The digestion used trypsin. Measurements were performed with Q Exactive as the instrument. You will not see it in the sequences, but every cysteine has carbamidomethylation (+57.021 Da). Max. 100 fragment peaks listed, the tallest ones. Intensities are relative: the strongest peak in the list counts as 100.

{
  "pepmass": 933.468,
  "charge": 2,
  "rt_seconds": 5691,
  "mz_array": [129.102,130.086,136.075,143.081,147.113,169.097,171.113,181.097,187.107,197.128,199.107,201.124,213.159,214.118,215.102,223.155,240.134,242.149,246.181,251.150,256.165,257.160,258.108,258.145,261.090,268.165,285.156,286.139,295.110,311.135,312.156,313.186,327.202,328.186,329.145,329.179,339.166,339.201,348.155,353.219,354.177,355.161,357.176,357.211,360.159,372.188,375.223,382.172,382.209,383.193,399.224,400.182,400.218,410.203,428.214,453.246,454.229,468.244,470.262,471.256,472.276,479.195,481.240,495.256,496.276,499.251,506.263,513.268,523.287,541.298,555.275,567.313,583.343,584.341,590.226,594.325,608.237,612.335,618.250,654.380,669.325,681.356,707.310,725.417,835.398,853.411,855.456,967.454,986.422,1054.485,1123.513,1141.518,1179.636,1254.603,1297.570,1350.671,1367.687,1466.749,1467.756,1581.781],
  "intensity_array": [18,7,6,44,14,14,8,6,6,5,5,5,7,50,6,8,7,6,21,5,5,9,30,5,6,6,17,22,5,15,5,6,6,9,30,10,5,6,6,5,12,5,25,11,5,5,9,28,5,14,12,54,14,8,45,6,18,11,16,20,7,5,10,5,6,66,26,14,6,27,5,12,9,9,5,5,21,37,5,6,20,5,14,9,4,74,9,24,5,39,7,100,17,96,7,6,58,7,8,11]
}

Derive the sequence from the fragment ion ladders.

The precursor appears at m/z 933.468 with charge 2+; its neutral mass is 1864.921 Da.

y series (read from the C-terminus; start 19.018, water plus a proton):
y1 147.113: +128.095 = K
y2 246.181: +99.068 = V
y3 375.223: +129.042 = E
y4 506.263: +131.040 = M
y5 669.325: +163.062 = Y
y7 853.411: +184.086 = possibly P + S (order not shown)
y8 967.454: +114.043 = N
y9 1054.485: +87.031 = S
y10 1141.518: +87.033 = S
y11 1254.603: +113.085 = L/I
y12 1367.687: +113.084 = L/I
y13 1466.749: +99.062 = V
y14 1581.781: +115.032 = D
What remains between the final y ion and the whole peptide (MH+)? 284.15 = possibly Q + R (order not shown)

The b ions, taken from the N-terminus, build up from a proton (1.007):
b2 143.081: +142.074 = a mass that would fit A + A
b3 214.118: +71.037 = A
b4 285.156: +71.038 = A
b5 400.182: +115.026 = D
b6 499.251: +99.069 = V
b7 612.335: +113.084 = L/I
b8 725.417: +113.082 = L/I

From these steps alone: {142.074}AADVLLSSN{184.086}YMEVK. L is written for L/I.

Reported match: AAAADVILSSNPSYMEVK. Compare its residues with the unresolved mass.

142.074 = AA (calculated 142.074)
184.086 = PS (calculated 184.085)
Its calculated mass is 1864.924 Da, and the precursor gives 1864.921.

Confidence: firm
Peak assignments: [(129.102, "y(1)-H2O"), (130.086, "y(1)-NH3"), (136.075, "imm. Y"), (143.081, "b(2)"), (147.113, "y(1)"), (187.107, "internal DV-CO"), (201.124, "internal LS"), (213.159, "internal VI"), (214.118, "b(3)"), (215.102, "internal DV"), (246.181, "y(2)"), (257.160, "a(4)"), (258.108, "internal AAD"), (261.090, "internal ME"), (285.156, "b(4)"), (286.139, "internal ADV"), (295.110, "internal YM"), (328.186, "internal DVI"), (329.145, "internal AAAD"), (348.155, "internal PSY"), (357.176, "internal AADV"), (357.211, "y(3)-H2O"), (360.159, "internal MEV"), (372.188, "a(5)"), (375.223, "y(3)"), (382.172, "b(5)-H2O"), (399.224, "internal ADVI"), (400.182, "b(5)"), (471.256, "a(6)"), (479.195, "internal PSYM"), (481.240, "b(6)-H2O"), (499.251, "b(6)"), (506.263, "y(4)"), (584.341, "a(7)"), (594.325, "b(7)-H2O"), (608.237, "internal PSYME"), (612.335, "b(7)"), (669.325, "y(5)"), (707.310, "internal PSYMEV"), (725.417, "b(8)"), (835.398, "y(7)-H2O"), (853.411, "y(7)"), (967.454, "y(8)"), (1054.485, "y(9)"), (1123.513, "y(10)-H2O"), (1141.518, "y(10)"), (1254.603, "y(11)"), (1350.671, "y(12)-NH3"), (1367.687, "y(12)"), (1466.749, "y(13)"), (1467.756, "y(13) iso1"), (1581.781, "y(14)")]